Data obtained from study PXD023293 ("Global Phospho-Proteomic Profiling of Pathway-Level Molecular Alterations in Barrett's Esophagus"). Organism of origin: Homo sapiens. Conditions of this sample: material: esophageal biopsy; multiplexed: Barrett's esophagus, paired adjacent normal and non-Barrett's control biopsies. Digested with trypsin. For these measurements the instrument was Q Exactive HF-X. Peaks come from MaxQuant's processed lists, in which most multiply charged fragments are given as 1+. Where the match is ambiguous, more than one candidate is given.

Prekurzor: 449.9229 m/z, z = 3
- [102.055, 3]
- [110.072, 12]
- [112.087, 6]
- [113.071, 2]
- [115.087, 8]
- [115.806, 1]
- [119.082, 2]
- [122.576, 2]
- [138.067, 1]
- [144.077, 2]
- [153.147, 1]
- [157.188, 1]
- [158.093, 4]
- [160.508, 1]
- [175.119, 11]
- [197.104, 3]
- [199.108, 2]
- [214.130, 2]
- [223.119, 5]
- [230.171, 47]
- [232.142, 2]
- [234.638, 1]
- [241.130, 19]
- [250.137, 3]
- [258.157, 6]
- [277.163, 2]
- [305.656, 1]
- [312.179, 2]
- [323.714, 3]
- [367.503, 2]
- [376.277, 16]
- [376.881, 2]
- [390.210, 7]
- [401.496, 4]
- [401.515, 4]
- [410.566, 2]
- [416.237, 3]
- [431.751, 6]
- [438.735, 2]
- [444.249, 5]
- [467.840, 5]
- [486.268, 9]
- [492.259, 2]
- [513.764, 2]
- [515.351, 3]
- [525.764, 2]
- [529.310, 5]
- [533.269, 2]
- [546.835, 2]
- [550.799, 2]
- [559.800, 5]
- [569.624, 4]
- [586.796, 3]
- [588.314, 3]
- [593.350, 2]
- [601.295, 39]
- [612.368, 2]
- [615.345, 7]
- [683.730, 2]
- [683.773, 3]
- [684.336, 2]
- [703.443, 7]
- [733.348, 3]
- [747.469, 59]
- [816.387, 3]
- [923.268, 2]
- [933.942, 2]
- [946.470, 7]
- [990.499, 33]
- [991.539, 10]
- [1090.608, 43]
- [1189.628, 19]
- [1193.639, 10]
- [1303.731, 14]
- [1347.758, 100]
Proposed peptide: TRVEDTNRK[TMT6plex]
Confidence: secure
Molecular formula: C52[13C]4H99N18[15N]O19
Monoisotopic mass: 1346.7469 Da
Bond coverage: 7 of 8
From protein: Periplakin (PPL, O60437)
Protein positions: 588-596
Precursor neutral mass: 1346.747 Da
Order not shown by the fragments: T1-R2
Marked peaks: 102.055 is immonium E, 112.087 is immonium R-NH3, 230.171 is cleaved tag, 241.130 is b2-NH3, 258.157 is b2, 323.714 is y3^2, 376.277 is y1, 431.751 is y5^2, 444.249 is prec-NH3^3, 486.268 is b4, 515.351 is y2-NH3, 601.295 is b5, 615.345 is y8-NH3^2, 684.336 is b6-H2O, 747.469 is y4, 816.387 is b7, 991.539 is y6, 1090.608 is y7, 1347.758 is prec